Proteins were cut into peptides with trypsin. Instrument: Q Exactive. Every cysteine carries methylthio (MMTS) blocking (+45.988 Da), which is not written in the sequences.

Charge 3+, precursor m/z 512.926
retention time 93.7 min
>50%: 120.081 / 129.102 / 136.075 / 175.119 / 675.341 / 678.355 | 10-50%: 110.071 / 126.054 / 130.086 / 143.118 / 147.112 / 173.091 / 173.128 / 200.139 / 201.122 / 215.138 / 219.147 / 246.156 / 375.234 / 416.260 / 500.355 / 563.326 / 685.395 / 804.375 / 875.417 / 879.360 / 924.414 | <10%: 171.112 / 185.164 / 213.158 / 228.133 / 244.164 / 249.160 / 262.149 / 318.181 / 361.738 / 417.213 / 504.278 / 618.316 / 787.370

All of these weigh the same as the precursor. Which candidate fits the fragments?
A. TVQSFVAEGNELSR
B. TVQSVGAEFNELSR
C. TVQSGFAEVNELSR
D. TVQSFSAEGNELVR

Best fit: A
Totals of matched b and y ions: 9 for A, 6 for B, 6 for C and 2 for D.

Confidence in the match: confident, 99%
Peak identities:
- imm. F, 120.081
- a2+, 173.128
- y1+, 175.119
- b2+, 201.122
- y2+, 262.149
- int(FVA), 318.181
- y3+, 375.234
- y4+, 504.278
- y5+, 618.316
- y6+, 675.341
- y7+, 804.375
- y8+, 875.417